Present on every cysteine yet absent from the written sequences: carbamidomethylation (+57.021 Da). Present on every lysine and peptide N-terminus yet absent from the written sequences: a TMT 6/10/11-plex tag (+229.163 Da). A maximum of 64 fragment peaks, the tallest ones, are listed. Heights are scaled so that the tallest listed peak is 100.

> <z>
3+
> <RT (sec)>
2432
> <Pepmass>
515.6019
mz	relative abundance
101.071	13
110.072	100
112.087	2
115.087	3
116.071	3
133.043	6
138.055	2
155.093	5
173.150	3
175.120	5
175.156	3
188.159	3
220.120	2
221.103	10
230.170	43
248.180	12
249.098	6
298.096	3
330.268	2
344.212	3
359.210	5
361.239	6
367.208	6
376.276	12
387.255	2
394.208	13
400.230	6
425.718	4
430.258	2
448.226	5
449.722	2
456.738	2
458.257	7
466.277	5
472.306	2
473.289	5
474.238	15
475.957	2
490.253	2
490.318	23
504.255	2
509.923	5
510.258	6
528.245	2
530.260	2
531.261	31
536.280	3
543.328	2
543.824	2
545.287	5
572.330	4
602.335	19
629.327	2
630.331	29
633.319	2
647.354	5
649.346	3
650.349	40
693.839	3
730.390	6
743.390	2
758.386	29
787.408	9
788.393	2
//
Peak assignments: Imm-Q at 101.071, Imm-H at 110.072, Imm-C(cam) at 133.043, tag ion at 230.170, internal-HC at 298.096, b1 at 359.210, y1 at 376.276, y4(2+) at 394.208, b6(2+) at 448.226, y5-NH3(2+) at 449.722, y2-H2O at 472.306, y2-NH3 at 473.289, b2 at 474.238, y2 at 490.318, precursor-NH3(3+) at 509.923, precursor-NH3(3+) isotope at 510.258, b7(2+) at 528.245, b3 at 531.261, y7(2+) at 536.280, a4 at 602.335, b4 at 630.331, y3-NH3 at 633.319, y3 at 650.349, a5 at 730.390, b5 at 758.386, y4 at 787.408
Interpretation: EDGVQHCNK
Conf.: 0.99
Monoisotopic mass: 1543.7819 Da
Matched intensity: 75%
Neutral mass: 1543.784 Da
Specificity: one end was not made by the enzyme
Residues the ladder does not order: none

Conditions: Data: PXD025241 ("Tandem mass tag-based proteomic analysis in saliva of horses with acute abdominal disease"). The biological source of the sample is Equus caballus. Sample details: material: saliva; mixed conditions: acute abdominal disease and healthy horses with pooled internal standard. Proteins were cut into peptides with trypsin. Acquisition was done on Q Exactive Plus.